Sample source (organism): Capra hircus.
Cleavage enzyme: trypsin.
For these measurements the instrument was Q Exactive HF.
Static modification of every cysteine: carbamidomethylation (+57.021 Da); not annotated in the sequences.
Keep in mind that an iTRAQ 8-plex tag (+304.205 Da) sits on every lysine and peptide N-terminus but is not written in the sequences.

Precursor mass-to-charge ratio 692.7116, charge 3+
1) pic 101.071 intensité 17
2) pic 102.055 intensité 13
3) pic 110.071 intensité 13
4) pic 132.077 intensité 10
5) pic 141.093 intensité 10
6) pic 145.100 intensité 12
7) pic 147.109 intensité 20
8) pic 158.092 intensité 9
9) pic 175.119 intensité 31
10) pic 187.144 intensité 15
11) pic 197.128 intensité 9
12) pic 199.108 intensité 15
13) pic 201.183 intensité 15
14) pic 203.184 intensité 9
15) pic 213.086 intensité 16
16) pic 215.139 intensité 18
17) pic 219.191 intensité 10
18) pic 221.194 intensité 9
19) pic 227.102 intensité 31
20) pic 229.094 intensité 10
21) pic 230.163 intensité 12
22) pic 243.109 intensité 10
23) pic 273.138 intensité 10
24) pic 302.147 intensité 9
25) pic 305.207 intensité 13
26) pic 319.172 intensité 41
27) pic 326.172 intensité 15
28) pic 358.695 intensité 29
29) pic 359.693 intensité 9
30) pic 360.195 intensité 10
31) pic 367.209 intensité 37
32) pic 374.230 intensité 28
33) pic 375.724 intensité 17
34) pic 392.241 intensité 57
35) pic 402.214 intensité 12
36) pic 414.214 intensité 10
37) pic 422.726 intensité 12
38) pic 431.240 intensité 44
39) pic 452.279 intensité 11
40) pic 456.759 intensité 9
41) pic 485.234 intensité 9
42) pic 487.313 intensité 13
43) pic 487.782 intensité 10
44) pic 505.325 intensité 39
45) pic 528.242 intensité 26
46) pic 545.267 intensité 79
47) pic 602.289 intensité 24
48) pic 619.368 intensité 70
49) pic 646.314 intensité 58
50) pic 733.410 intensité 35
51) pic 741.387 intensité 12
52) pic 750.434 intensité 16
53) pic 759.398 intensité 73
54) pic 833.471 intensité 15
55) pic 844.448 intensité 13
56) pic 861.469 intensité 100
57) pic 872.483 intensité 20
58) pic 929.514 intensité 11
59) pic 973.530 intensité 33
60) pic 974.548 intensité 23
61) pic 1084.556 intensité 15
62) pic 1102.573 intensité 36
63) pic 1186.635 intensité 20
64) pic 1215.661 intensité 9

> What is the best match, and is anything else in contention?
SLNNQIETLLTPEGSR (99%)

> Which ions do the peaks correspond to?
101.071: immonium Q
102.055: immonium E
158.092: y1-NH3
175.119: y1
187.144: int TL-CO
197.128: int TL-H2O
199.108: int TP
215.139: int TL
227.102: int PE
229.094: int NN
243.109: int NQ
273.138: y5^2+
302.147: y3-NH3
319.172: y3
392.241: b1
485.234: int NQIE
487.313: b2-H2O
505.325: b2
528.242: y5-NH3
545.267: y5
619.368: b3
646.314: y6
733.410: b4
741.387: y7-H2O
759.398: y7
844.448: b5-NH3
861.469: b5
872.483: y8
973.530: y9
974.548: b6
1084.556: y10-H2O
1102.573: y10
1186.635: b8-H2O
1215.661: y11

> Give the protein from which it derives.
Collagen type I alpha 2 chain (COL1A2, A0A452G3V6), residues 903 to 918; number of other genes with the same peptide: 6.

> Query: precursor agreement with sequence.
Calculated m/z: 692.7128; error: -1.7 ppm.